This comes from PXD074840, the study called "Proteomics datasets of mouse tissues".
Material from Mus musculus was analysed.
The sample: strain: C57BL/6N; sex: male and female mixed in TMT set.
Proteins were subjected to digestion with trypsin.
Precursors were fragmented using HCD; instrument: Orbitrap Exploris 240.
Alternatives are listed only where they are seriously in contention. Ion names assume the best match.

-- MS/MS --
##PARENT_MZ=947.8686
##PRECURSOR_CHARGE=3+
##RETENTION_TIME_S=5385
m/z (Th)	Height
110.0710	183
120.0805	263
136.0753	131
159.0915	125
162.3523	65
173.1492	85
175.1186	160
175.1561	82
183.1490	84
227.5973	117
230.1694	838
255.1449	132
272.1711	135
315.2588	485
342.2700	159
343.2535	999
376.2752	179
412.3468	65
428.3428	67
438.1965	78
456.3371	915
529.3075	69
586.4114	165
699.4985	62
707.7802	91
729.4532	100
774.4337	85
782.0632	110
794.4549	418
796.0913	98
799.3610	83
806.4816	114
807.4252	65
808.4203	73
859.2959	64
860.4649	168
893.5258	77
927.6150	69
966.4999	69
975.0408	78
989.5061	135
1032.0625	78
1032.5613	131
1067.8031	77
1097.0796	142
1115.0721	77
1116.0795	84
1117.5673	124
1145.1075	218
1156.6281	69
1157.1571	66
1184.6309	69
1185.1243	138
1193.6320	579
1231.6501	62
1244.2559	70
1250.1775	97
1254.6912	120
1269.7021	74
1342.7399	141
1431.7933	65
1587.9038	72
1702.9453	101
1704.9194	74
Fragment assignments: 175.1186: y1, 272.1711: y2, 529.3075: y5, 860.4649: y8, 989.5061: y9, 1117.5673: y10, 1587.9038: y12, 794.4549: y12^2, 1702.9453: y13, 975.0408: y15^2, 1032.0625: y16^2, 1145.1075: y18^2, 1193.6320: y19^2, 796.0913: y19^3, 343.2535: b1, 456.3371: b2, 893.5258: b6, 1254.6912: b9, 806.4816: b10^2, 1157.1571: b16^2, 255.1449: y2-NH3, 1184.6309: y19-H2O^2, 1185.1243: y19-NH3^2, 315.2588: a1, 428.3428: a2, 438.1965: internal PPEN, 120.0805: immonium F, 230.1694: tag ion, 1032.5613: y16^2 M+1
Best match: (+229.16)-ILPPENFVDK(+229.16)LQESLMSVAPR 99%
Error: -1.3 ppm
Share of listed intensity explained: 67%
Bond coverage: 14 of 20
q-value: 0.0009
Order not fixed by the main ion series: P4-E5, F7-V8, S14-M16, S17-A19